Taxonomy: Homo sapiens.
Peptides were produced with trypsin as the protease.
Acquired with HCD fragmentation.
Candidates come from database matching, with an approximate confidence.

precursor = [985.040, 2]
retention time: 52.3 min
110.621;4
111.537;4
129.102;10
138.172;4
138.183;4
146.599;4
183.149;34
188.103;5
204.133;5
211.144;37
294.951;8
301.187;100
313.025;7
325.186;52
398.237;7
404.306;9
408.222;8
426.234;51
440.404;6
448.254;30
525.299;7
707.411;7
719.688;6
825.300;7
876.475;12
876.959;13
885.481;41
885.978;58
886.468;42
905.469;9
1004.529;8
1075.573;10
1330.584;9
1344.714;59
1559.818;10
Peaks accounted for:
* 204.133 = y2
* 301.187 = y3
* 448.254 = y4
* 905.469 = y8
* 1004.529 = y9
* 1075.573 = y10
* 1344.714 = y13
* 1559.818 = y15
* 885.481 = y17++
* 129.102 = y1-H2O
* 876.959 = y17-NH3++
* 876.475 = b9-NH3
* 183.149 = int. PI-CO
* 211.144 = int. PI
* 325.186 = int. PIN
* 426.234 = int. PINT
* 885.978 = y17++ isotope
Candidate: VVPINTPTAAVDQTLFPGK isolated at M+1
Posterior probability: 0.70
Alternatives: VVPIN[Deamidated]TPTAAVDQTLFPGK [0.15]
Deamidation and a 13C precursor both add about 1 Da.
Source protein: tRNA (34-2'-O)-methyltransferase regulator WDR6 (WDR6, Q9NNW5); Position in protein: 419-437; Protein's organism: Homo sapiens; Measured neutral mass: 1968.065 Da (M+1 peak)